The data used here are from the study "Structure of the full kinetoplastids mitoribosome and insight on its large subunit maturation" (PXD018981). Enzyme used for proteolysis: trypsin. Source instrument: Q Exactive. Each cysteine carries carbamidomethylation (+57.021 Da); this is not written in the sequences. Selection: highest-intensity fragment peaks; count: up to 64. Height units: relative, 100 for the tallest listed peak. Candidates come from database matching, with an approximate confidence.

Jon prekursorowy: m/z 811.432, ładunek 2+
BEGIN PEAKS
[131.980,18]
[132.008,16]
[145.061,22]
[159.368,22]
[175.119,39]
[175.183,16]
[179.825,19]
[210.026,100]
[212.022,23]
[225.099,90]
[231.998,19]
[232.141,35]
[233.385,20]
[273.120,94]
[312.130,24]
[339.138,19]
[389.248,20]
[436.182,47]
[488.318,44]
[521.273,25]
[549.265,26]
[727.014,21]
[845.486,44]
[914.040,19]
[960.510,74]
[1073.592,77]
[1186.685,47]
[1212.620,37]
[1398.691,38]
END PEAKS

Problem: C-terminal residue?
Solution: It is arginine (R).

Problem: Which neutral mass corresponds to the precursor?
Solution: Multiplying (m/z − 1.00728) by 2 gives a neutral mass of 1620.849 Da.

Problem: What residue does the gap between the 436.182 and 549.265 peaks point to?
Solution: A difference of 113.083 is observed; it matches leucine or isoleucine (L/I), residue mass 113.084.

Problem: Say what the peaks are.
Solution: b2 145.06; y1 175.12; b3 273.12; y3 389.25; b4 436.18; y4 488.32; a5 521.27; b5 549.27; y7 845.49; y8 960.51; y9 1073.59; y10 1186.69

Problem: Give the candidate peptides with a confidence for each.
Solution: SGQYLLDKNDVLTR
P(correct): 0.99

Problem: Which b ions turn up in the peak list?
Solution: b2, b3, b4 and b5.

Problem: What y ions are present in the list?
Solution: y1, y3, y4, y7, y8, y9 and y10.

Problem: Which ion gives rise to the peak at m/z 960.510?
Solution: For m/z 960.510, the assignment is y8: the last 8 residues (DKNDVLTR), charge 1+.